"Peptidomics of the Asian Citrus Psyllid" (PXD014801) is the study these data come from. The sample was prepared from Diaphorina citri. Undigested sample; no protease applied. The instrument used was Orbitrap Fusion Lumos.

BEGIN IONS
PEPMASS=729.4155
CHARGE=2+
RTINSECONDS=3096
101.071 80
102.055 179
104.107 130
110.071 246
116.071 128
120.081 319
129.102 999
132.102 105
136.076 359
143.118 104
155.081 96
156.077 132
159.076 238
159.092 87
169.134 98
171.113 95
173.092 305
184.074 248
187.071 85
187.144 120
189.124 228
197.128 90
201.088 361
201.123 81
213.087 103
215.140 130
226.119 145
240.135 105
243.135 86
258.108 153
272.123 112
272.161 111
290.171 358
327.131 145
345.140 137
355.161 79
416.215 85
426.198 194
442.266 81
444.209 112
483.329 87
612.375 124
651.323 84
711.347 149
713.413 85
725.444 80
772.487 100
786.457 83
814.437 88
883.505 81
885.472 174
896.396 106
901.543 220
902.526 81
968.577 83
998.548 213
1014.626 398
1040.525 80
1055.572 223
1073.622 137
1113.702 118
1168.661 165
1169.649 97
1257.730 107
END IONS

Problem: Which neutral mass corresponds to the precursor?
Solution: Take the m/z, subtract 1.00728, multiply what remains by 2, and you get 1456.816 Da.

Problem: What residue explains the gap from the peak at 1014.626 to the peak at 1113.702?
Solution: Delta = 99.076; match: valine (V) (residue mass 99.068).

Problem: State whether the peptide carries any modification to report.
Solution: No, none.

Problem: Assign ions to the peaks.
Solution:
132.102	y(1) +L
189.124	y(2) +G
290.171	y(3) +T
772.487	y(8)
901.543	y(9) +E
1014.626	y(10) +L
1113.702	y(11) +V
1257.730	y(13) +GS
201.088	b(2) +AE
258.108	b(3) +G
345.140	b(4) +S
444.209	b(5) +V
814.437	b(8) +LEK
885.472	b(9) +A
998.548	b(10) +L
1055.572	b(11) +G
1168.661	b(12) +L
171.113	y(2)-H2O
272.161	y(3)-H2O
442.266	y(5)-H2O
327.131	b(4)-H2O
426.198	b(5)-H2O
173.092	a(2)
416.215	a(5)
159.076	int TG
187.071	int EG
187.144	int LT-CO
197.128	int LT-H2O
215.140	int LT
243.135	int LE
102.055	Imm-E

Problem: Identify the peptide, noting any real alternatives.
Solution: AEGSVLEKALGLTGL
Est. probability: 99%

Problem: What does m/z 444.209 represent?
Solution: The peak at m/z 444.209 is assigned to b(5), which represents the first 5 residues (AEGSV), charge 1+.

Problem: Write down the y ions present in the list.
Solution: y1, y2, y3, y8, y9, y10, y11 and y13.

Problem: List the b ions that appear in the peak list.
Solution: b2, b3, b4, b5, b8, b9, b10, b11 and b12.

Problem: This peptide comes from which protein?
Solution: Keratin-associated protein 5-3-like (LOC103514453, A0A1S3DA26), residues 119 to 133.